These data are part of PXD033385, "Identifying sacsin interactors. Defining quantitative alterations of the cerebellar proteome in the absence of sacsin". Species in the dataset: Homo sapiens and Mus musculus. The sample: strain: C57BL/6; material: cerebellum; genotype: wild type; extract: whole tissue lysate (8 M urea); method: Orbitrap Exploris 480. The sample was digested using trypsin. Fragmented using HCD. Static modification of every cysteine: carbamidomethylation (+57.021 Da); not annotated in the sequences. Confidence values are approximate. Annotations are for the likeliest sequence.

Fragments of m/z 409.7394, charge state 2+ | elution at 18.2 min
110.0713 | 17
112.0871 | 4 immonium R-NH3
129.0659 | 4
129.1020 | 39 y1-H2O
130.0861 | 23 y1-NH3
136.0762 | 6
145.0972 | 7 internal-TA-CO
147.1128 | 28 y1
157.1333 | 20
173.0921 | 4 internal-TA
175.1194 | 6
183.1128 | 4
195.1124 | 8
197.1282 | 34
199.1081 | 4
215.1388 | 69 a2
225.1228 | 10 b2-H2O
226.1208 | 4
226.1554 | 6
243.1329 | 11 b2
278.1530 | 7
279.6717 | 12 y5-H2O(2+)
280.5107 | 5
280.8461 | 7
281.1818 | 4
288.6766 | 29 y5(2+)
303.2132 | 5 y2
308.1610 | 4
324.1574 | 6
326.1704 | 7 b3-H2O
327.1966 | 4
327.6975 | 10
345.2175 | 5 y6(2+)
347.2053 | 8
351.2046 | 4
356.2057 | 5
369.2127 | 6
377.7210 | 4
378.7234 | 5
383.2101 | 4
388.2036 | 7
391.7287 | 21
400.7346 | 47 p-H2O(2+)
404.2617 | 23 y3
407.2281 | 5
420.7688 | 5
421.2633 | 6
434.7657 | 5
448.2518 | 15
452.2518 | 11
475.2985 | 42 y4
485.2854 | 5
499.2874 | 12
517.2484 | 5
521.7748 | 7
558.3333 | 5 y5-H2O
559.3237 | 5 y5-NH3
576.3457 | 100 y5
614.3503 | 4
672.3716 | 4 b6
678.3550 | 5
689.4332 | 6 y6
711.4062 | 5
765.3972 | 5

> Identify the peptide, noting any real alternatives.
ELTATRK (secure, 99%)

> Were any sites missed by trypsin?
Yes, 1: after R6.

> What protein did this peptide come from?
Neuroplastin (Nptn, P97300, Mus musculus), residues 189 to 195.

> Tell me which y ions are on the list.
y1, y2, y3, y4, y5 and y6.

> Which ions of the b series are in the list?
b2 and b6.